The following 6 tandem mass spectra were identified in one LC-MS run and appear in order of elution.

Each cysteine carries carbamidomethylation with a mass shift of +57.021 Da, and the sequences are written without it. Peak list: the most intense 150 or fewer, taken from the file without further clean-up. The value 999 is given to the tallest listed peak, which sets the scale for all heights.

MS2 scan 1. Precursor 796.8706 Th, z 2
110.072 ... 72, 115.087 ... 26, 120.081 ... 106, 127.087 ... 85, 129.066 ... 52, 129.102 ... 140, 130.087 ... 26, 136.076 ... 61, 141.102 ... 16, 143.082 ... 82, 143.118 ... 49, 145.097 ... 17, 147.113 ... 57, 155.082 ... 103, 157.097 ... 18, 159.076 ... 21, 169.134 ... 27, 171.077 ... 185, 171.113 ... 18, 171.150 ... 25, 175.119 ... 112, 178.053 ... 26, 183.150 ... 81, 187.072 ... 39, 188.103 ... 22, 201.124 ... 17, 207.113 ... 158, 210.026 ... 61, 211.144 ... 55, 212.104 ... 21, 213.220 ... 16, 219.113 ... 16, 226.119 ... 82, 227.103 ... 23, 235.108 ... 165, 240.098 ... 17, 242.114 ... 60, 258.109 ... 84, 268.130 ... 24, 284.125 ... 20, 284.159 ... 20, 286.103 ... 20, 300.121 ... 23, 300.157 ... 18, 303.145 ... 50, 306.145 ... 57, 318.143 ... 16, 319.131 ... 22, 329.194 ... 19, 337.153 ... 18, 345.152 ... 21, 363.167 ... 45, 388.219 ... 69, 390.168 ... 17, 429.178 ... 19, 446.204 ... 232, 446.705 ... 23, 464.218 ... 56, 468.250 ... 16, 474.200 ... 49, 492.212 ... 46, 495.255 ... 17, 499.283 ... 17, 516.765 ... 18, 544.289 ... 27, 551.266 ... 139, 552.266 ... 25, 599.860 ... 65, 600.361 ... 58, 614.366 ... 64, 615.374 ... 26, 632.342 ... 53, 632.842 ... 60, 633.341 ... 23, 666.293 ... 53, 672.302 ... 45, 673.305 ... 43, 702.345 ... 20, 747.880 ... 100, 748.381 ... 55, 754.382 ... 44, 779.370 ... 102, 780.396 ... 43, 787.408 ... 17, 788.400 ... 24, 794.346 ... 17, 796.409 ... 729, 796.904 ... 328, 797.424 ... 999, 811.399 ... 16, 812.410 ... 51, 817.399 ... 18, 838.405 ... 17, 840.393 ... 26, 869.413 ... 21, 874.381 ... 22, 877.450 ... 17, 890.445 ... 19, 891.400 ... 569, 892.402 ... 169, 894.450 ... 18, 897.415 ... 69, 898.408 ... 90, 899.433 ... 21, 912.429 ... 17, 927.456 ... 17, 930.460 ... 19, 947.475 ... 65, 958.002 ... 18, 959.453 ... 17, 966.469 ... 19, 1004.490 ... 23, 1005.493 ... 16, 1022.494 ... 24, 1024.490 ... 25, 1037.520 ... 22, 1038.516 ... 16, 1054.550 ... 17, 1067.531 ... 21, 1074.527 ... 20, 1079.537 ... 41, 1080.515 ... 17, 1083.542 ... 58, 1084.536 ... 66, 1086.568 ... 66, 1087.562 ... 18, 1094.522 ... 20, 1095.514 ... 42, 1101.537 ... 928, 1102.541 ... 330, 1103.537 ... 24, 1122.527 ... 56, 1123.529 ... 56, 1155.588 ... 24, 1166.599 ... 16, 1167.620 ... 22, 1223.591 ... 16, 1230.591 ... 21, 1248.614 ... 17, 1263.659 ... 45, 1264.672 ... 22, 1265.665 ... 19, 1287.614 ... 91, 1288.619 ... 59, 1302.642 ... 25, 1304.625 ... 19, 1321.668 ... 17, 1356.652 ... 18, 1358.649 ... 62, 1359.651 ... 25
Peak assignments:
175.12,y1 +R
551.27,y5
666.29,y6 +N(deam)
794.35,y7 +Q
891.40,y8 +P
446.20,y8++
1004.49,y9 +L
1101.54,y10 +P
1230.59,y11 +E
1287.61,y12 +G
1358.65,y13 +A
235.11,b2 +SF
306.15,b3 +A
363.17,b4 +G
492.21,b5 +E
702.35,b7 +PL
927.46,b9 +PQ
874.38,y8-NH3
1083.54,y10-H2O
345.15,b4-H2O
474.20,b5-H2O
1024.49,b10-H2O
207.11,a2
464.22,a5
129.07,internal AG
159.08,internal GE-CO
183.15,internal PL-CO
187.07,internal GE
211.14,internal PL
219.11,internal FA
226.12,internal PQ
227.10,internal EP
240.10,internal AGE-H2O
258.11,internal AGE
284.13,internal GEP
120.08,imm(F)
446.71,y8++ 13C
552.27,y5 13C
892.40,y8 13C
1005.49,y9 13C
1084.54,y10-H2O 13C
1102.54,y10 13C
1103.54,y10 13C2
1288.62,y12 13C
1359.65,y13 13C
Possible identities: {"SFAGEPLPQN(deam)SSMAR": 0.98}
Bond coverage: 10 of 14
Protein's organism: Homo sapiens
Residues the ladder does not order: S1-F2, S11-A14

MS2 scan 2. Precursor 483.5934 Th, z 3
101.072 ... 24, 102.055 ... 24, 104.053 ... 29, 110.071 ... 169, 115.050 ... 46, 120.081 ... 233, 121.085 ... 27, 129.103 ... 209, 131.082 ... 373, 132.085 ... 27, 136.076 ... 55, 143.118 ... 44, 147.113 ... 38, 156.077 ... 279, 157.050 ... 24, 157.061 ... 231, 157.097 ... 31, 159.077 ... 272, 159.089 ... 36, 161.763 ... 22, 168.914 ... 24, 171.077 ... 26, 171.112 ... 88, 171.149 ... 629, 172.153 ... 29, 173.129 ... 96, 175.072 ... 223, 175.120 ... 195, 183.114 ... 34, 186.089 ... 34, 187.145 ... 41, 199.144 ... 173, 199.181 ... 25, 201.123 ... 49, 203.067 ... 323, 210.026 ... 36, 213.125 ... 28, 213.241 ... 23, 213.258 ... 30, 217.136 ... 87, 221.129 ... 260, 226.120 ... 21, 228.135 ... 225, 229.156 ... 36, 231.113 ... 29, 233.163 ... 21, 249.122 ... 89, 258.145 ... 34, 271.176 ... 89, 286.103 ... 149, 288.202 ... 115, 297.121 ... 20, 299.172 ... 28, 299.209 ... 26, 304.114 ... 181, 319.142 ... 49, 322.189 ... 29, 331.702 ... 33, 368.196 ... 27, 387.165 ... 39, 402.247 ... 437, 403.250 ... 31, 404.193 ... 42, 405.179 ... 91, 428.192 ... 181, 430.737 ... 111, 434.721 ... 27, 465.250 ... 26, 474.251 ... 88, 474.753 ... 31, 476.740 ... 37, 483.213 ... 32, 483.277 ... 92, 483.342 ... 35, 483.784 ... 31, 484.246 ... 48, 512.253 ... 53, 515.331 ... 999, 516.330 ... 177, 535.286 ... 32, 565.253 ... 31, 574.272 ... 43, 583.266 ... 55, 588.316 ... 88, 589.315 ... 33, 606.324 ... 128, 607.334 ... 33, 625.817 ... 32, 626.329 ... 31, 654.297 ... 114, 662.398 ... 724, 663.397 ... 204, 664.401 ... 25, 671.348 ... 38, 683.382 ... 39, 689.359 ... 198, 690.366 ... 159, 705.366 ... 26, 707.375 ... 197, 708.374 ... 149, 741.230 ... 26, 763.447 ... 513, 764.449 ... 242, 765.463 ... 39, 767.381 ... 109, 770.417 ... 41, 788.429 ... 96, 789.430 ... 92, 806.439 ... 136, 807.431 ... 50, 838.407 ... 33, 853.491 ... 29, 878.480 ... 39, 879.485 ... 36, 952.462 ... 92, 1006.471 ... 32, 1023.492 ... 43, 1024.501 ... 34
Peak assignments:
175.12,y1 +R
288.20,y2 +L
402.25,y3 +N
515.33,y4 +I
662.40,y5 +F
331.70,y5++
763.45,y6 +T
878.48,y7 +D
625.82,y10++ +ERS
271.18,y2-NH3
430.74,y7-H2O++
474.25,y8-H2O++
286.10,internal SDT-H2O
304.11,internal SDT
102.06,imm(E)
120.08,imm(F)
121.09,imm(F) 13C
403.25,y3 13C
474.75,y8-H2O++ 13C
516.33,y4 13C
663.40,y5 13C
664.40,y5 13C2
764.45,y6 13C
879.49,y7 13C
Possible identities: {"(ac)-RERSDTFINLR": 0.99}
Bond coverage: 8 of 10
Protein's organism: Homo sapiens
Residues the ladder does not order: E2-S4

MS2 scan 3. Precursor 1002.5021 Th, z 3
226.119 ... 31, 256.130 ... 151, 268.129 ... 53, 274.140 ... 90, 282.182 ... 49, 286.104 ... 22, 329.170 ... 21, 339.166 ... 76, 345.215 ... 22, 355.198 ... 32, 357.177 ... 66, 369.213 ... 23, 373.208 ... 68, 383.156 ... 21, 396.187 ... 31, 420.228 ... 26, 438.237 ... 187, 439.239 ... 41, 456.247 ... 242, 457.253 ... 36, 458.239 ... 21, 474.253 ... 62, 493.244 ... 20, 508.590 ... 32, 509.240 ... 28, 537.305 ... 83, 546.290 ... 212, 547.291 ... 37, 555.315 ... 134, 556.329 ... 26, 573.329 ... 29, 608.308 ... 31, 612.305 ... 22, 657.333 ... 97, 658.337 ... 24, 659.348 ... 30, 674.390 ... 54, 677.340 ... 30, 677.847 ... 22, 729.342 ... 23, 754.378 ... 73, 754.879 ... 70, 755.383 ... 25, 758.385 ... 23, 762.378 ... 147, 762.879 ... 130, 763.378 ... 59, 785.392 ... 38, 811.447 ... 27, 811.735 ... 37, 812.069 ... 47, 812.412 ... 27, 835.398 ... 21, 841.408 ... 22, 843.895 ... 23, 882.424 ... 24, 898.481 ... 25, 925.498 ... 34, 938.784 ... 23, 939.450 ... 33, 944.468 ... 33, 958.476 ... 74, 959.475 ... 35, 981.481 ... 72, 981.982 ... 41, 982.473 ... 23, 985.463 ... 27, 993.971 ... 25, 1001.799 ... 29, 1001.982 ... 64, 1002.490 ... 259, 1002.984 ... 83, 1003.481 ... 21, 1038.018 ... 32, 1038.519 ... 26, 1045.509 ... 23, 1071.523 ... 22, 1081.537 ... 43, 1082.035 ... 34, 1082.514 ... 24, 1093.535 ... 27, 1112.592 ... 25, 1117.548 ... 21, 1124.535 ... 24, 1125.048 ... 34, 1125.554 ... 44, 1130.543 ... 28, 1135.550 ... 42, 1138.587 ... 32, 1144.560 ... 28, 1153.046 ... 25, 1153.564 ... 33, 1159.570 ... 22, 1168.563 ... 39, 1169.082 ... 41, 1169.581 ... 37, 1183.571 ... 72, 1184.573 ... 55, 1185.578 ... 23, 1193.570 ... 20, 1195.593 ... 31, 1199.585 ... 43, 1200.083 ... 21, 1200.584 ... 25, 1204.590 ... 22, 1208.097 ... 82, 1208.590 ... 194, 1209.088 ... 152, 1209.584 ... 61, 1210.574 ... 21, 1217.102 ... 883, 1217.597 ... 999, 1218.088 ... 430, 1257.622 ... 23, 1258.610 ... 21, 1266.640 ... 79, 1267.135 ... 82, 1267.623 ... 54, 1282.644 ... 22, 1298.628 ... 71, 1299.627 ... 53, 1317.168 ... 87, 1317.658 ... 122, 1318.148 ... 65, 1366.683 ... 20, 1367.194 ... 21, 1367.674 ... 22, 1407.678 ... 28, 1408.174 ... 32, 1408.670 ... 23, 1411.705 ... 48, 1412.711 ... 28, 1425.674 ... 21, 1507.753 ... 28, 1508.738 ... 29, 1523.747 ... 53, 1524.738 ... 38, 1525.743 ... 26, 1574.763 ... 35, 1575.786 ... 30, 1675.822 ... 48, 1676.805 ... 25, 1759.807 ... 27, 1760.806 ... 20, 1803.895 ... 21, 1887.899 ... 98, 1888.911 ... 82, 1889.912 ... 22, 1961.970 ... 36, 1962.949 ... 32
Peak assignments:
546.29,y5
674.39,y6 +K
811.45,y7 +H
925.50,y8 +N
1138.59,y10 +NV
1298.63,y11 +C
1411.71,y12 +I
1574.76,y13 +Y
1675.82,y14 +T
1803.90,y15 +Q
1961.97,y17 +GT
981.48,y17++
1038.02,y18++ +L
1081.54,y19++ +S
1168.56,y21++ +SS
1217.10,y22++ +P
1266.64,y23++ +V
1317.17,y24++ +T
1366.68,y25++ +V
274.14,b3 +SSV
373.21,b4 +V
474.25,b5 +T
573.33,b6 +V
1887.90,y16-NH3
944.47,y16-NH3++
1159.57,y21-H2O++
1208.10,y22-H2O++
1208.59,y22-NH3++
1257.62,y23-H2O++
256.13,b3-H2O
355.20,b4-H2O
456.25,b5-H2O
555.32,b6-H2O
345.22,a4
457.25,b5-H2O 13C
547.29,y5 13C
981.98,y17++ 13C
1038.52,y18++ 13C
1082.04,y19++ 13C
1209.09,y22-NH3++ 13C
1209.58,y22-NH3++ 13C2
1217.60,y22++ 13C
1218.09,y22++ 13C2
1267.14,y23++ 13C
1299.63,y11 13C
1317.66,y24++ 13C
1367.19,y25++ 13C
1412.71,y12 13C
1888.91,y16-NH3 13C
1889.91,y16-NH3 13C2
Possible identities: {"SSVVTVPSSSLGTQTYICNVNHKPSNTK": 0.99}
Bond coverage: 18 of 27
Residues the ladder does not order: S1-V3, G12-T13, N19-V20, P24-K28

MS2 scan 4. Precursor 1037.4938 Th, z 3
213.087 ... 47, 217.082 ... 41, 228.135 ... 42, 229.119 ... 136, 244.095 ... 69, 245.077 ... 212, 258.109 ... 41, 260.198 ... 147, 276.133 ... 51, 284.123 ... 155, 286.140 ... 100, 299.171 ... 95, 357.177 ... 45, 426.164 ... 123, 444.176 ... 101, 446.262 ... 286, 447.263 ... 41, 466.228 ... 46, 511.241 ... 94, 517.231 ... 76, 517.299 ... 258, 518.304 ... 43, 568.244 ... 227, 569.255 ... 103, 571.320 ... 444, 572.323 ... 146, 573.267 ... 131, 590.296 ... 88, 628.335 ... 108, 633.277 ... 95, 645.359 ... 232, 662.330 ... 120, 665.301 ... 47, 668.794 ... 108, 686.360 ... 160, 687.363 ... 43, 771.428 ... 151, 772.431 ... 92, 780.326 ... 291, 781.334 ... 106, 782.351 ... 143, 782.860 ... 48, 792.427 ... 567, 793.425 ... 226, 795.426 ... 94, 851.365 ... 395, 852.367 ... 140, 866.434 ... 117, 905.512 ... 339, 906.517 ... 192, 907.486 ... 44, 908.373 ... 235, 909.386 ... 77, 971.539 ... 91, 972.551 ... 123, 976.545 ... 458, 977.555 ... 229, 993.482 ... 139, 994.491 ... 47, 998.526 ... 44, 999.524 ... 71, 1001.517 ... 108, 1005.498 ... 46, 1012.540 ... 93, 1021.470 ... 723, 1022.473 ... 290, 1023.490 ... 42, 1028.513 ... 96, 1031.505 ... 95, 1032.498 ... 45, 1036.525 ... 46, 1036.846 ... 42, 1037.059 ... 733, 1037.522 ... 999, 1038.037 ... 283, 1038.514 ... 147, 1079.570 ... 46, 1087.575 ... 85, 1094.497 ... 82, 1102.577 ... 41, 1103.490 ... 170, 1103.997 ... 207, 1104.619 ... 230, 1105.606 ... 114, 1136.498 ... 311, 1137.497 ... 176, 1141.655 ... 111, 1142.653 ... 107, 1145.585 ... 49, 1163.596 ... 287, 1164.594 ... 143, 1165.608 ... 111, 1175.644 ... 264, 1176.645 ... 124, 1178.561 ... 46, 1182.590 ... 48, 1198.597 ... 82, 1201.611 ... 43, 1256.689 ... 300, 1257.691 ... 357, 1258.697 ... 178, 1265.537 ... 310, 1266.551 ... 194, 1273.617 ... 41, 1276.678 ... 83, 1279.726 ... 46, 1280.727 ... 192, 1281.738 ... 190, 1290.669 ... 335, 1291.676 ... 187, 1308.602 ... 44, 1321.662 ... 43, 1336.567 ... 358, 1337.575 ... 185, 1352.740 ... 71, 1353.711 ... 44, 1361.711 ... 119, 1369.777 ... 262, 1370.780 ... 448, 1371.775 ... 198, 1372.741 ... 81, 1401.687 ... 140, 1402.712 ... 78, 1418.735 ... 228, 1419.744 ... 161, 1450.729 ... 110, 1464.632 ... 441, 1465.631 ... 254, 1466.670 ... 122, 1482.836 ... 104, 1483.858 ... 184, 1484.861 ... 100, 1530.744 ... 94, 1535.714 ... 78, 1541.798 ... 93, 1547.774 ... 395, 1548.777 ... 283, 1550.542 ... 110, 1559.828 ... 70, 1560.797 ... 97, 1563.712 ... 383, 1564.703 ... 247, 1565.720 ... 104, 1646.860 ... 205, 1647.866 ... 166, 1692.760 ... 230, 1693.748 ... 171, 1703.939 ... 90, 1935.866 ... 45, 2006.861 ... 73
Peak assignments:
260.20,y2 +LK
446.26,y4 +GE
517.30,y5 +A
645.36,y6 +Q
792.43,y7 +F
905.51,y8 +L
976.55,y9 +A
1104.62,y10 +Q
1175.64,y11 +A
1290.67,y12 +D
1418.74,y13 +Q
1547.77,y14 +E
1646.86,y15 +V
568.24,b5
665.30,b6 +P
780.33,b7 +D
851.37,b8 +A
908.37,b9 +G
1021.47,b10 +I
511.24,b10++
1136.50,b11 +D
1265.54,b12 +E
633.28,b12++
1336.57,b13 +A
668.79,b13++
1464.63,b14 +Q
1563.71,b15 +V
782.35,b15++
1692.76,b16 +E
1935.87,b18 +QD
2006.86,b19 +A
1103.49,b21++ +QA
628.34,y6-NH3
1087.58,y10-NH3
1401.69,y13-NH3
1530.74,y14-NH3
1094.50,b21-H2O++
993.48,a10
1535.71,a15
1031.51,precursor-H2O+++
213.09,internal DP
217.08,internal DE-CO
228.14,internal QV
229.12,internal ID
244.10,internal QD
245.08,internal DE
258.11,internal EQ
276.13,internal FQ
284.12,internal PDA
286.14,internal GID
299.17,internal AQV
357.18,internal QVE
444.18,internal DEAQ
569.26,internal PDAGID
447.26,y4 13C
518.30,y5 13C
781.33,b7 13C
782.86,b15++ 13C
793.43,y7 13C
852.37,b8 13C
906.52,y8 13C
977.56,y9 13C
994.49,a10 13C
1022.47,b10 13C
1104.00,b21++ 13C
1137.50,b11 13C
1176.65,y11 13C
1266.55,b12 13C
1291.68,y12 13C
1337.58,b13 13C
1419.74,y13 13C
1465.63,b14 13C
1548.78,y14 13C
1564.70,b15 13C
1565.72,b15 13C2
1647.87,y15 13C
Possible identities: {"(pyro)-QANRDPDAGIDEAQVEQDAQALFQAGELK": 0.99}
Bond coverage: 22 of 28
Protein's organism: Homo sapiens
Residues the ladder does not order: Q1-D5, G26-E27, L28-K29

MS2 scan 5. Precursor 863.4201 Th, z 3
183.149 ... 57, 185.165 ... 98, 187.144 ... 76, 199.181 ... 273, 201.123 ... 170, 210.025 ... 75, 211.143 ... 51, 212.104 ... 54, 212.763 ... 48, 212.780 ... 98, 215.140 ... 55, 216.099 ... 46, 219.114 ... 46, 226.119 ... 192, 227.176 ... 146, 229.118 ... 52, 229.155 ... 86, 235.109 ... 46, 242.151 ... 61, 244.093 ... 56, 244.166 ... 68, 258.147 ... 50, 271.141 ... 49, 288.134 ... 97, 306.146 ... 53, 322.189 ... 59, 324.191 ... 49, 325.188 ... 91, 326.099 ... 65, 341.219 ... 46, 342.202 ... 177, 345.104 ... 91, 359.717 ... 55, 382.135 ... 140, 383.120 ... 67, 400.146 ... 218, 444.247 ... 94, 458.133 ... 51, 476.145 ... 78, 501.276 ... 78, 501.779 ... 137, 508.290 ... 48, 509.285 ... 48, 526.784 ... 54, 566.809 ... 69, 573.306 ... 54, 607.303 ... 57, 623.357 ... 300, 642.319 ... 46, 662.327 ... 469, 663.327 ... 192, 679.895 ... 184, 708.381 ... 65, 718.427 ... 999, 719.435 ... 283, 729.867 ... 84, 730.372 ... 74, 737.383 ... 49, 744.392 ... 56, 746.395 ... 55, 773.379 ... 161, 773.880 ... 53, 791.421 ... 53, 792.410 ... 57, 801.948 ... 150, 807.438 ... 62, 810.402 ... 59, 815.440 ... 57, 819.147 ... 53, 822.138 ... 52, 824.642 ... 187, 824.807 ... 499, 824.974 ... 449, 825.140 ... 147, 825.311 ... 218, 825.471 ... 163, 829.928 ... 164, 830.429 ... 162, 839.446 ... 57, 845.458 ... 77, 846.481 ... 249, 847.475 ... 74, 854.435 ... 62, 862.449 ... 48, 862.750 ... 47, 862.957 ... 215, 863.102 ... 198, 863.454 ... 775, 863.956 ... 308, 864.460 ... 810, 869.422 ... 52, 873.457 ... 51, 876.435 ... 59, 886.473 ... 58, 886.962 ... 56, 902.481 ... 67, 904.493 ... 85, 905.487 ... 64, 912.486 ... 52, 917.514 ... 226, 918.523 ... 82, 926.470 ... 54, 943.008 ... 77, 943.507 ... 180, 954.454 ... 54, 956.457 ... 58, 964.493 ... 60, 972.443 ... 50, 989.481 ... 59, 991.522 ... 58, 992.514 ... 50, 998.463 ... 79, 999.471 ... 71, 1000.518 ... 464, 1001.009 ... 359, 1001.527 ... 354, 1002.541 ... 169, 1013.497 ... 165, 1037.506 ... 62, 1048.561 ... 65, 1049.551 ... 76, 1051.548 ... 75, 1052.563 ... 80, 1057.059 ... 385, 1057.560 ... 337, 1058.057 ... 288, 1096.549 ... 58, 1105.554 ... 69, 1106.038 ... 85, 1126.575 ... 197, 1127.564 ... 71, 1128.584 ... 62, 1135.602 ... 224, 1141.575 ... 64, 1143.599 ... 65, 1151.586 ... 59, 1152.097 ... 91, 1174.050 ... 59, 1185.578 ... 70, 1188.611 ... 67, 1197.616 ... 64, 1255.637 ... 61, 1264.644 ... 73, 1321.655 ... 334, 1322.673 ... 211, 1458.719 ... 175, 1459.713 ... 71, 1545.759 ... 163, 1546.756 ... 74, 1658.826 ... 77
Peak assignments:
322.19,y2 +FR
508.29,y4 +SV
718.43,y6 +PL
359.72,y6++
846.48,y7 +Q
917.51,y8 +A
1048.56,y9 +M
1135.60,y10 +S
1264.64,y11 +E
1321.66,y12 +G
1458.72,y13 +H
729.87,y13++
1545.76,y14 +S
773.38,y14++
1658.83,y15 +L
829.93,y15++
886.47,y16++ +I
943.01,y17++ +L
1000.52,y18++ +D
1057.06,y19++ +L
345.10,b4
476.15,b5 +M
991.52,y18-H2O++
458.13,b5-H2O
342.20,internal LDL
719.44,y6 13C
730.37,y13++ 13C
773.88,y14++ 13C
830.43,y15++ 13C
918.52,y8 13C
1057.56,y19++ 13C
1058.06,y19++ 13C2
1459.71,y13 13C
1546.76,y14 13C
Possible identities: {"DGDGMLDLILSHGESMAQPLSVFR": 0.99}
Bond coverage: 17 of 23
Protein's organism: Homo sapiens
Residues the ladder does not order: D1-G4, P19-L20, S21-V22, F23-R24

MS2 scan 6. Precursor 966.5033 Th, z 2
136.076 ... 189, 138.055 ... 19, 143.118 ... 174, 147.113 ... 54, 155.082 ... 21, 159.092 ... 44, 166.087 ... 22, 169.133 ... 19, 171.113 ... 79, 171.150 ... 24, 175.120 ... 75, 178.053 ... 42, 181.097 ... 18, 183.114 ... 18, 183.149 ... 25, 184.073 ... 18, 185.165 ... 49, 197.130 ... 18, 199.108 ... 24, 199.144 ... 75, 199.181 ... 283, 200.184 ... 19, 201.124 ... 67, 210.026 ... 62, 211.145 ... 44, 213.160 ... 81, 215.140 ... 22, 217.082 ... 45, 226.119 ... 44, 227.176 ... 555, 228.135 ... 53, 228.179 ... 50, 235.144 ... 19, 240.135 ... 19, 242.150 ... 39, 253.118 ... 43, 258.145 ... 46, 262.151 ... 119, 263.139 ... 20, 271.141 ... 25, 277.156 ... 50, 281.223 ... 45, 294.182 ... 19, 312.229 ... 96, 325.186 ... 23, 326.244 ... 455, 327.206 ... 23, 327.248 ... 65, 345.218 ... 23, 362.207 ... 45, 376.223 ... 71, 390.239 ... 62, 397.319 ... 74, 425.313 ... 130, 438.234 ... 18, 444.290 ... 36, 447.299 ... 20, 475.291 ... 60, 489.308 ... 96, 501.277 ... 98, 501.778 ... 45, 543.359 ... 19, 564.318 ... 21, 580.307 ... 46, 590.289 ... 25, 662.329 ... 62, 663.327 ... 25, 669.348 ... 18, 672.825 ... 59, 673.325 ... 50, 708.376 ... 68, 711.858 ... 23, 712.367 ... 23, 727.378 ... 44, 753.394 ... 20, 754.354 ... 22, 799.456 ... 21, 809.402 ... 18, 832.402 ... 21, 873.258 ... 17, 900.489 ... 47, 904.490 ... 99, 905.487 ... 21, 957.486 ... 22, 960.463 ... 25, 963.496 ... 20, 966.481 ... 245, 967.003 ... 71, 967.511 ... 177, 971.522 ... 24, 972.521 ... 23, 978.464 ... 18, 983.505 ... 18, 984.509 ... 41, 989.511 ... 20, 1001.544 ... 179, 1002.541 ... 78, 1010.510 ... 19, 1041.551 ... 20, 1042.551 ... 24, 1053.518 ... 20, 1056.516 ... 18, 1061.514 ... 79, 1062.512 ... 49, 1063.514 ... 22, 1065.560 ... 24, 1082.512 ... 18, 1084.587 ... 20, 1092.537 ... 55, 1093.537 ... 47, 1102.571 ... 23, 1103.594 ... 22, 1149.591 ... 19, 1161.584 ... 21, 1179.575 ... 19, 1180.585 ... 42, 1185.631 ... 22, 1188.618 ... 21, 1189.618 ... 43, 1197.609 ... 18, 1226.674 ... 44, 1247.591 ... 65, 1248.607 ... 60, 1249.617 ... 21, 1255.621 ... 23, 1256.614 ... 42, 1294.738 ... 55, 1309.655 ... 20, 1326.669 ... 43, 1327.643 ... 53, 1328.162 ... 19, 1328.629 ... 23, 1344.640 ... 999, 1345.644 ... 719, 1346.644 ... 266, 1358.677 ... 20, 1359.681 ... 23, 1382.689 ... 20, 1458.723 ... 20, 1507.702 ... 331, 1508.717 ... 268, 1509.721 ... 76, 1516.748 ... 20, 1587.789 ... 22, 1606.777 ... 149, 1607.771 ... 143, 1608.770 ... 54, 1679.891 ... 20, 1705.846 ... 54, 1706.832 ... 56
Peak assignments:
166.09,y1 +F
253.12,y2 +S
832.40,y6
960.46,y7 +Q
1061.51,y8 +T
1247.59,y9 +W
1344.64,y10 +P
672.83,y10++
1507.70,y11 +Y
754.35,y11++
1606.78,y12 +V
1705.85,y13 +V
227.18,b2 +LL
326.24,b3 +V
425.31,b4 +V
1679.89,b13
199.18,a2
397.32,a4
171.15,internal VV-CO
185.17,internal LV-CO
199.14,internal VV
213.16,internal LV
217.08,internal ES
235.14,internal VY-CO
263.14,internal VY
312.23,internal LVV
362.21,internal VVY
475.29,internal LVVY
669.35,internal PWTQR
136.08,imm(Y)
159.09,imm(W)
200.18,a2 13C
228.18,b2 13C
327.25,b3 13C
673.33,y10++ 13C
1062.51,y8 13C
1063.51,y8 13C2
1345.64,y10 13C
1346.64,y10 13C2
1508.72,y11 13C
1509.72,y11 13C2
1607.77,y12 13C
1608.77,y12 13C2
Possible identities: {"LLVVYPWTQRFFESF": 0.99}
Bond coverage: 10 of 14
Residues the ladder does not order: R10-E13

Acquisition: Sample: Homo sapiens. Experimental condition: material: lung tissue; clinical group: adjacent non-malignant lung tissue; method: nanoLC-MS/MS, Q Exactive Plus, data-dependent, label-free. Fragmented using HCD.